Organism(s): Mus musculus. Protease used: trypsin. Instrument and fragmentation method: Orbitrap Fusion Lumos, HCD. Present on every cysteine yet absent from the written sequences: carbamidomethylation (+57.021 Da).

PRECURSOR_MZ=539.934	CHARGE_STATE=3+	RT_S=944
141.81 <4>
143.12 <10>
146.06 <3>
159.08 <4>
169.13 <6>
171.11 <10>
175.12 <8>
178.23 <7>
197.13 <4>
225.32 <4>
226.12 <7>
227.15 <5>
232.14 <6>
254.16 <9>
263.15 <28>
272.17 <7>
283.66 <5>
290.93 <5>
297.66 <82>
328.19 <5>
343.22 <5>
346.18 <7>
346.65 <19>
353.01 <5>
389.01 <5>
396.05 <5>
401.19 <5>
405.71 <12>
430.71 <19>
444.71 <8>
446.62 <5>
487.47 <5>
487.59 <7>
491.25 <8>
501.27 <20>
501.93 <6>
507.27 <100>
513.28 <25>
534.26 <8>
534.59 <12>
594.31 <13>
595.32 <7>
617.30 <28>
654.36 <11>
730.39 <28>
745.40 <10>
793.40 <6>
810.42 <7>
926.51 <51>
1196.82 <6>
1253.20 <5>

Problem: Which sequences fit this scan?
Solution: RPRDS(+79.97)PVLSNSGPR
Est. probability: 0.99

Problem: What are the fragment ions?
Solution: 169.13 -> internal PV-CO, 175.12 -> y1, 197.13 -> internal PV, 254.16 -> b2, 263.15 -> b4++, 272.17 -> y2, 297.66 -> b5-H3PO4++, 346.18 -> b6-H3PO4++, 346.65 -> b5++, 444.71 -> b7++, 507.27 -> p-H3PO4+++, 534.26 -> p-NH3+++, 594.31 -> b5-H3PO4, 617.30 -> y6, 730.39 -> y7, 926.51 -> y9

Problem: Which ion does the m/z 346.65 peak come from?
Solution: At m/z 346.65 the ion is b5++, which denotes the first 5 residues (RPRDS), charge 2+.

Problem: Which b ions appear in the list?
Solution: b2, b4, b5 and b7.